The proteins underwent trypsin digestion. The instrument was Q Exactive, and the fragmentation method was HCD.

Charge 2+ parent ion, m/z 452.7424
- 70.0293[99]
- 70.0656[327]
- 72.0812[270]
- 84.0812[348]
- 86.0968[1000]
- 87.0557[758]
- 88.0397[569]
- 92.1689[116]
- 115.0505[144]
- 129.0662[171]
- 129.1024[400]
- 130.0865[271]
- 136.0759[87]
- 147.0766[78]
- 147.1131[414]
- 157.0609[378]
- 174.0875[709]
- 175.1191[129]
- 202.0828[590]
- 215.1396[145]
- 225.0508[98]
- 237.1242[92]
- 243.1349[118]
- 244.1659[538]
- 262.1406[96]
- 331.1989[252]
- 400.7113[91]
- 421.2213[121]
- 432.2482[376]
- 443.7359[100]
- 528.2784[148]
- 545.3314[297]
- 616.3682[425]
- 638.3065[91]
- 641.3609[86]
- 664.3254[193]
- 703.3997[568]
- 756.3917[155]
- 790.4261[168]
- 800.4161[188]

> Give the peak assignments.
147.1131 = y1+, 244.1659 = y2+, 331.1989 = y3+, 432.2482 = y4+, 545.3314 = y5+, 616.3682 = y6+, 703.3997 = y7+, 790.4261 = y8+, 202.0828 = b2+, 129.1024 = y1-H2O+, 130.0865 = y1-NH3+, 87.0557 = a1+, 174.0875 = a2+, 443.7359 = prec-H2O++, 215.1396 = internal-IT, 70.0656 = imm P, 84.0812 = imm K-NH3, 86.0968 = imm L/I

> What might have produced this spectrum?
NSSAITSPK [99%]

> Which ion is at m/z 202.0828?
The peak at m/z 202.0828 is assigned to b2+, which represents the first 2 residues (NS), charge 1+.